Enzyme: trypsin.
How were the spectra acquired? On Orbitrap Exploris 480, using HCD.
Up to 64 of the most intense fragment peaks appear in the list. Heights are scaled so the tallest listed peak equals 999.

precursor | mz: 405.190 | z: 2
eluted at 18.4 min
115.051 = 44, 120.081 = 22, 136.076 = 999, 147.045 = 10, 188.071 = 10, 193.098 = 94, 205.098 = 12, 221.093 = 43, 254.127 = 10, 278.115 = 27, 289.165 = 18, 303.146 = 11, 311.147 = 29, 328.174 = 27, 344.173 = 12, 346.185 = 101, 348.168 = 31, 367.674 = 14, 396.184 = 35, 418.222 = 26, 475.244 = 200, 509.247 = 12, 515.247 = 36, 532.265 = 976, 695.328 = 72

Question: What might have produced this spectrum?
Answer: GGYGGGRW
Assignment confidence: high

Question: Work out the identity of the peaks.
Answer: 205.098 is y1, 418.222 is y3, 475.244 is y4, 532.265 is y5, 695.328 is y6, 348.168 is y6^2, 115.051 is b2, 278.115 is b3, 303.146 is b7^2, 344.173 is y2-NH3, 396.184 is precursor-H2O^2, 193.098 is int. GY-CO, 221.093 is int. GY, 328.174 is int. GGGR, 136.076 is Imm-Y

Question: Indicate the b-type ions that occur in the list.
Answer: b2, b3 and b7.

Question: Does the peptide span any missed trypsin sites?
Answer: The enzyme failed to cut after R7, giving a count of 1.